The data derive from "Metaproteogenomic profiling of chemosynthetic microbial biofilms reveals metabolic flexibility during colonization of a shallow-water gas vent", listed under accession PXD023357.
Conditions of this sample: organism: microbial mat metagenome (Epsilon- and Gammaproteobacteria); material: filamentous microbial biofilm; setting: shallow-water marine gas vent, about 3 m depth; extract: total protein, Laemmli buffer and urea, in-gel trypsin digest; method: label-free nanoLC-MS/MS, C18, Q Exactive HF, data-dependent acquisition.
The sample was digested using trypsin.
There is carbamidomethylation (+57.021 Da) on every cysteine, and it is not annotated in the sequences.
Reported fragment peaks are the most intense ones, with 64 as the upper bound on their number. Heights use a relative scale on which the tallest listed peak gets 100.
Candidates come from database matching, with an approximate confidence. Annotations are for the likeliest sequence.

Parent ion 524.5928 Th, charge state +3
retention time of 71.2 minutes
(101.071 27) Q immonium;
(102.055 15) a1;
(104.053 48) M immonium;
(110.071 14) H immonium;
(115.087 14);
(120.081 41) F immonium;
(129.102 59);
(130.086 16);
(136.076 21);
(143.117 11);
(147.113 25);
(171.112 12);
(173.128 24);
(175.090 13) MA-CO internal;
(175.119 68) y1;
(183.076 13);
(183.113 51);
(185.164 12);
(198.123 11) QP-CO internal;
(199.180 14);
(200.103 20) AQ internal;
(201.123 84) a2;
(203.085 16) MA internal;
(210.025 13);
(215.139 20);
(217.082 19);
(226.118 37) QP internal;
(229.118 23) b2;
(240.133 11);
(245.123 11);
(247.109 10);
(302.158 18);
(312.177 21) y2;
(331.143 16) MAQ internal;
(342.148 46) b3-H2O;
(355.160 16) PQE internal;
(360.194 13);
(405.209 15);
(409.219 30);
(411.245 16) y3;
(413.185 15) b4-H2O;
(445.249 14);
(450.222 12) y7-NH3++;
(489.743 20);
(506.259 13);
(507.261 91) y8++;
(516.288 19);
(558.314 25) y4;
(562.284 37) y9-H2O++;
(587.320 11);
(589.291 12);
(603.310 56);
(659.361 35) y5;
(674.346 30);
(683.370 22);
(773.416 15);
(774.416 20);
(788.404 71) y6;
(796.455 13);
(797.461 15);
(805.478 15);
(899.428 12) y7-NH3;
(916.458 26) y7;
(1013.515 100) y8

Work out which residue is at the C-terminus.
Residue: arginine (R).

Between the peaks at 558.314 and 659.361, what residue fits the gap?
A difference of 101.047 is observed; it matches threonine (T), residue mass 101.048.

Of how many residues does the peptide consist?
The peptide has 13 residues.

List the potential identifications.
{"EVMAQPQETFVHR": "almost certain, 99%"}
Likely interfering peptide: EKPSVAAIVAPTSGNK, charge 3, m/z 523.63; its peaks: 147.113 -> y1, 405.209 -> y4, 506.259 -> y5, 603.310 -> y6, 674.346 -> y7, 683.370 -> b7, 773.416 -> y8, 796.455 -> b8